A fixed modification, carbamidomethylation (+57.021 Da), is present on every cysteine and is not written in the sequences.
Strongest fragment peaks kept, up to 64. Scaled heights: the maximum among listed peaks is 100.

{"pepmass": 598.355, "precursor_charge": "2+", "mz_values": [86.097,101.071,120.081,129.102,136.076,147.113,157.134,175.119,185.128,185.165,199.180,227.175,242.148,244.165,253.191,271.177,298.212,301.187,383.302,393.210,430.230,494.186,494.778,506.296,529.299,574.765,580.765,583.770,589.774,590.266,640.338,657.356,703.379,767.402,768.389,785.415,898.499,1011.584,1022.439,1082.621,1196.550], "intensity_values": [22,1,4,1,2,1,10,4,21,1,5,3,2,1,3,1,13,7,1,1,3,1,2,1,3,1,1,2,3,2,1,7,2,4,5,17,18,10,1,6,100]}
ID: IALLQQVEGPK
Chance of being right: 0.99
Elemental formula: C54H94N14O16
Matched intensity: 55%
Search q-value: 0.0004
Neutral mass: 1194.695 Da
Fragment matches:
86.097	imm. L/I
101.071	imm. Q
129.102	y1-H2O
147.113	y1
157.134	a2
185.128	b2
199.180	int(LL-CO)
227.175	int(LL)
242.148	int(LQ)
244.165	y2
298.212	b3
301.187	y3
393.210	y7 2+
430.230	y4
506.296	y9 2+
529.299	y5
657.356	y6
767.402	y7-H2O
768.389	y7-NH3
785.415	y7
898.499	y8
1011.584	y9
1082.621	y10

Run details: The specimen is from Arabidopsis thaliana. Sample details: strain: Col-0; material: root; treatment: biotin 150 µM, 1 h; extract: streptavidin pull-down of biotinylated proteins. The digestion used trypsin. The peptides were measured on Q Exactive HF. Note that fragments of known charge are reported as if singly charged.